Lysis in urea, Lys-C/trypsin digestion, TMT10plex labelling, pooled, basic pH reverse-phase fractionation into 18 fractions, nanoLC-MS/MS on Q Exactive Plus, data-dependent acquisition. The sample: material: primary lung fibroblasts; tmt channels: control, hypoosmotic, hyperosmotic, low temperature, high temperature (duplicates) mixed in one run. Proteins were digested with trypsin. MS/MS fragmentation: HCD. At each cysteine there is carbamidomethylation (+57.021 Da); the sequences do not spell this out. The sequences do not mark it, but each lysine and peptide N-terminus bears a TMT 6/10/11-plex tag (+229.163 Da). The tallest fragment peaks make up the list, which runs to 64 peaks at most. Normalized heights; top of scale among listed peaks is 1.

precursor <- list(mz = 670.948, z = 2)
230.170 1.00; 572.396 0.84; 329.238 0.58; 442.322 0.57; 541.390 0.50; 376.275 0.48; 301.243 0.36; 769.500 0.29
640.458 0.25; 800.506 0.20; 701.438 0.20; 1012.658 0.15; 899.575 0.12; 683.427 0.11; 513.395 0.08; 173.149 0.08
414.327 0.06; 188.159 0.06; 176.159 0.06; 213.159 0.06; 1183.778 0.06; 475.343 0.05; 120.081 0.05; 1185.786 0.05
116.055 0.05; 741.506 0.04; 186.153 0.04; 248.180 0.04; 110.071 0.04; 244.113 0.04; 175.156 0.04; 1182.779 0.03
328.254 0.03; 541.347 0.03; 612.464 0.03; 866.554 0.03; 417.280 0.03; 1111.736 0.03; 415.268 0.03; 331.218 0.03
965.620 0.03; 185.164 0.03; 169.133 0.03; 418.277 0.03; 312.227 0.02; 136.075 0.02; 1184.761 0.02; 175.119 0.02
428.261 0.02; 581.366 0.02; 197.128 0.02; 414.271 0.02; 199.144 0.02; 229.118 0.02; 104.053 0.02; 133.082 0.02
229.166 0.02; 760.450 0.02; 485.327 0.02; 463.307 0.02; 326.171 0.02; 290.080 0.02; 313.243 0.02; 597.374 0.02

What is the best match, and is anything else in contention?
VLVVEPVK, 0.99

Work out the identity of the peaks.
int. PV-CO 169.133
int. LV-CO 185.164
int. PV 197.128
int. VV 199.144
int. LV 213.159
int. VE 229.118
whole tag 230.170
a(1) 301.243
int. LVV 312.227
int. VEP 326.171
b(1) 329.238
y(1) 376.275
a(2) 414.327
b(2) 442.322
y(2) 475.343
a(3) 513.395
b(3) 541.390
y(3) 572.396
a(4) 612.464
b(4) 640.458
y(4)-H2O 683.427
y(4) 701.438
a(5) 741.506
b(5) 769.500
y(5) 800.506
b(6) 866.554
y(6) 899.575
b(7) 965.620
y(7) 1012.658

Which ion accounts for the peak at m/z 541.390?
m/z 541.390 corresponds to b(3), i.e. the first 3 residues (VLV), charge 1+.

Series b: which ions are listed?
b1, b2, b3, b4, b5, b6 and b7.